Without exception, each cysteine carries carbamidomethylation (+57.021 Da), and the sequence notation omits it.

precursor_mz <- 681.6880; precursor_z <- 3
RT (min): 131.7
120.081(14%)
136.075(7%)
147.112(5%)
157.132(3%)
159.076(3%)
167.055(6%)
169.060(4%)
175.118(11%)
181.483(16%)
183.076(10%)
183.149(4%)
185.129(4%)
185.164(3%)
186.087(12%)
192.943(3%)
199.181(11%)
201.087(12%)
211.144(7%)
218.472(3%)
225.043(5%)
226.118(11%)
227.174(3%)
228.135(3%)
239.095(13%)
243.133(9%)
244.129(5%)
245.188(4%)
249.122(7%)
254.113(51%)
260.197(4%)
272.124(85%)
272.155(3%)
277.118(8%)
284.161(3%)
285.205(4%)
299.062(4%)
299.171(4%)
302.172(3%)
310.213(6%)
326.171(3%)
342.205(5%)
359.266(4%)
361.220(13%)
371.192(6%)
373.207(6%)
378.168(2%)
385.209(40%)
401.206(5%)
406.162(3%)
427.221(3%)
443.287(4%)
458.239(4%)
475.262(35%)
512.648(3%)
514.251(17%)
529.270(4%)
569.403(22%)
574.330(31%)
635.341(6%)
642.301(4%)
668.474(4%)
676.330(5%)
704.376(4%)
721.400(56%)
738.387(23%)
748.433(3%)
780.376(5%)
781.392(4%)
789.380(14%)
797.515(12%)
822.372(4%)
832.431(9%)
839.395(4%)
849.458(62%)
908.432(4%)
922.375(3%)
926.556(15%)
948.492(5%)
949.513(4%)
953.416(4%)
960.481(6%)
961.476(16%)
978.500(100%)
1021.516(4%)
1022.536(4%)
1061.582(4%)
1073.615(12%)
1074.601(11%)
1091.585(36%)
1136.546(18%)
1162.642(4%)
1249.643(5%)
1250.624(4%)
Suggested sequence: ANITFEYMFEEVPIVIK [good]
Chemical formula: C97H147N19O27S
Monoisotopic mass: 2042.0435 Da
Mass error: -0.6 ppm
Bond coverage: 12 of 16
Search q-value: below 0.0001
Observed mass: 2042.042 Da
Explained peaks: 147.112 y1, 260.197 y2, 359.266 y3, 569.403 y5, 285.205 y5++, 668.474 y6, 797.515 y7, 926.556 y8, 1073.615 y9, 186.087 b2, 299.171 b3, 676.330 b6, 839.395 b7, 169.060 b2-NH3, 529.270 b5-H2O, 822.372 b7-NH3, 953.416 b8-NH3, 120.081 immonium F, 136.075 immonium Y
Probable second peptide in the scan: ILDLQLEFDEK/2 at m/z 681.86, with 227.174 b2, 342.205 b3, 780.376 y6, 908.432 y7, 1021.516 y8, 1136.546 y9

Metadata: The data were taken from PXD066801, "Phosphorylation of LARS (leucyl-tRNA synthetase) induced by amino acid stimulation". The sample derives from Homo sapiens. Recorded for this sample: strain: HEK293T; material: cells; genotype: overexpression of FLAG-tagged LARS; extract: anti-FLAG affinity purification, in-gel digest of LARS band. The proteins were cleaved with trypsin. MS used: Orbitrap Eclipse.